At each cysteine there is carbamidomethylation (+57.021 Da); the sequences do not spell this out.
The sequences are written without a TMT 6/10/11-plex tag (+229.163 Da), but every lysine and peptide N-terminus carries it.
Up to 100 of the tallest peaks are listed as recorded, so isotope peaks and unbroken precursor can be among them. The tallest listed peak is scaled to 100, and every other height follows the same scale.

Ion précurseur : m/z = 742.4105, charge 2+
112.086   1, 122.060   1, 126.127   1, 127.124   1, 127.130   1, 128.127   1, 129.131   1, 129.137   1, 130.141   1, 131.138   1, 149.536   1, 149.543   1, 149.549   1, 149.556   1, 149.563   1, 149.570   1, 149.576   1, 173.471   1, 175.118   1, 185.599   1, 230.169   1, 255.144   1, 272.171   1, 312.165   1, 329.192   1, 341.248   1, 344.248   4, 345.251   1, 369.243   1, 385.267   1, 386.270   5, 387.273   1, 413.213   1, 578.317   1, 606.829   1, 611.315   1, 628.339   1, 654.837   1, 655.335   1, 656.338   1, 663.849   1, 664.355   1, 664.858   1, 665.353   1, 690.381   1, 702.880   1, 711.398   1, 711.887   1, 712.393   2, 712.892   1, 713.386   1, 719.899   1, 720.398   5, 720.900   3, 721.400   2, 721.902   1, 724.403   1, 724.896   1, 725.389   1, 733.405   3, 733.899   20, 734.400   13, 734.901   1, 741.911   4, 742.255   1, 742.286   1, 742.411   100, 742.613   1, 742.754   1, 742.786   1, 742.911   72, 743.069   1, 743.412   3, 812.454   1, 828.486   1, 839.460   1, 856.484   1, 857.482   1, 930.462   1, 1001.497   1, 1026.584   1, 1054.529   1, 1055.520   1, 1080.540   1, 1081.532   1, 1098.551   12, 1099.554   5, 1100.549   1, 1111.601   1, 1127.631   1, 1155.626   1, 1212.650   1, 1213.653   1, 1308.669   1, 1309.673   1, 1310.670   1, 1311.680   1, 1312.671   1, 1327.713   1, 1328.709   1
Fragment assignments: 112.086 imm. R-NH3, 126.127 reporter, 127.124 reporter, 127.130 reporter, 128.127 reporter, 129.131 reporter, 129.137 reporter, 130.141 reporter, 131.138 reporter, 175.118 y1, 230.169 tag ion, 255.144 y2-NH3, 272.171 y2, 312.165 y3-NH3, 329.192 y3, 386.270 b1, 387.273 b1 isotope, 413.213 y4-NH3, 578.317 b10 2+, 606.829 b11 2+, 611.315 y6-NH3, 628.339 y6, 733.405 parent-H2O 2+, 733.899 parent-NH3 2+, 734.400 parent-NH3 2+ isotope, 734.901 parent-NH3 2+ 2nd isotope, 742.411 parent 2+, 828.486 a7, 839.460 b7-NH3, 856.484 b7, 857.482 b7 isotope, 930.462 y10, 1001.497 y11, 1080.540 y12-H2O, 1098.551 y12, 1099.554 y12 isotope, 1100.549 y12 2nd isotope, 1127.631 a10, 1155.626 b10, 1212.650 b11, 1213.653 b11 isotope
First choice: RPAGGSTPTTGPR
Estimated probability: 0.99
Mods: only the fixed ones | Monoisotopic mass: 1482.8106 Da | Precursor error: -2.8 ppm | Matched intensity: 59% | Cleavages seen: 7 of 12 | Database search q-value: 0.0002 | Residues the ladder does not order: G4-T7, P8-T10

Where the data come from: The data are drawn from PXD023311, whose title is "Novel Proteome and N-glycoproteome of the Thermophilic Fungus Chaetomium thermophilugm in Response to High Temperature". Sample: Thermochaetoides thermophila. Sample conditions: strain: CGMCC 3.17990; material: mycelium; medium: CCM medium; time: 3 days growth; temperature: 30, 50 and 55 °C mixed in one TMT set; fraction: 10. The digesting enzyme was trypsin. Instrument = Q Exactive Plus; fragmentation = HCD.